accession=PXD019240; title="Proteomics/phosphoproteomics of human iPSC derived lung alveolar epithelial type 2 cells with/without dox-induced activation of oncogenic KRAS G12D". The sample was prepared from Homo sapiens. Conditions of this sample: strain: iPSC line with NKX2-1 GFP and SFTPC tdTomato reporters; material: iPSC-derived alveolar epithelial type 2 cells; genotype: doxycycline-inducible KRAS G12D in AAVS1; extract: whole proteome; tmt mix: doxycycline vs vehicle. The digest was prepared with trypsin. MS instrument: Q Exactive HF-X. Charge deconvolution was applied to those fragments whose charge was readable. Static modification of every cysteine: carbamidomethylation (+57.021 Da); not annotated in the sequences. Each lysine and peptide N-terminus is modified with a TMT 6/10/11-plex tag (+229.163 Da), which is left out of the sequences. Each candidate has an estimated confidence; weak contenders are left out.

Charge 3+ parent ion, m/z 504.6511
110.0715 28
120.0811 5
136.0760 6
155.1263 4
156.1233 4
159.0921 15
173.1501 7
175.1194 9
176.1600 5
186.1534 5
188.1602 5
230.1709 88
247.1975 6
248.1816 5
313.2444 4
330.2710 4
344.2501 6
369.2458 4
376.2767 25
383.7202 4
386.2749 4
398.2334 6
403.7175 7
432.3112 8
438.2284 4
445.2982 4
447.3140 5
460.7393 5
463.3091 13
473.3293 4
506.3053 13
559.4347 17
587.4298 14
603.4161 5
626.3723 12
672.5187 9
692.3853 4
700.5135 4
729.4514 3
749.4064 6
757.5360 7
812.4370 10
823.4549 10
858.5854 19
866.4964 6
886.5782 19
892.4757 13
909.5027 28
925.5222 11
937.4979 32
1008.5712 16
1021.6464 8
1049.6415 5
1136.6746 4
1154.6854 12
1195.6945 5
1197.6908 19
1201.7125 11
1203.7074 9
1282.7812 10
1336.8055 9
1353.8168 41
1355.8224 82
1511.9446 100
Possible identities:
* KLGEYSK (prob. 0.99)
Modifications: only the fixed ones
Molecular formula: C61[13C]12H121N12[15N]3O18
Calculated mass: 1510.9328 Da
Backbone bonds with an ion: 6 of 6
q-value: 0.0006
Protein match: Dual E2 ubiquitin-conjugating enzyme/E3 ubiquitin-protein ligase BIRC6 (BIRC6, Q9NR09)
Residues: 4503-4509
Species: Homo sapiens
Measured neutral mass: 1510.931 Da
Annotated peaks:
110.0715 28 unknown
120.0811 5 unknown
136.0760 6 imm(Y)
155.1263 4 unknown
156.1233 4 unknown
159.0921 15 unknown
173.1501 7 unknown
175.1194 9 unknown
176.1600 5 unknown
186.1534 5 unknown
188.1602 5 unknown
230.1709 88 cleaved tag
247.1975 6 unknown
248.1816 5 unknown
313.2444 4 unknown
330.2710 4 unknown
344.2501 6 unknown
369.2458 4 unknown
376.2767 25 y1
383.7202 4 unknown
386.2749 4 unknown
398.2334 6 unknown
403.7175 7 unknown
432.3112 8 unknown
438.2284 4 unknown
445.2982 4 y2-18
447.3140 5 unknown
460.7393 5 unknown
463.3091 13 y2
473.3293 4 unknown
506.3053 13 unknown
559.4347 17 a1
587.4298 14 b1
603.4161 5 unknown
626.3723 12 y3
672.5187 9 a2
692.3853 4 unknown
700.5135 4 b2
729.4514 3 unknown
749.4064 6 unknown
757.5360 7 b3
812.4370 10 y5
823.4549 10 unknown
858.5854 19 a4
866.4964 6 unknown
886.5782 19 b4
892.4757 13 unknown
909.5027 28 unknown
925.5222 11 y6
937.4979 32 unknown
1008.5712 16 unknown
1021.6464 8 a5
1049.6415 5 b5
1136.6746 4 b6
1154.6854 12 unknown
1195.6945 5 unknown
1197.6908 19 unknown
1201.7125 11 unknown
1203.7074 9 unknown
1282.7812 10 unknown
1336.8055 9 unknown
1353.8168 41 unknown
1355.8224 82 unknown
1511.9446 100 precursor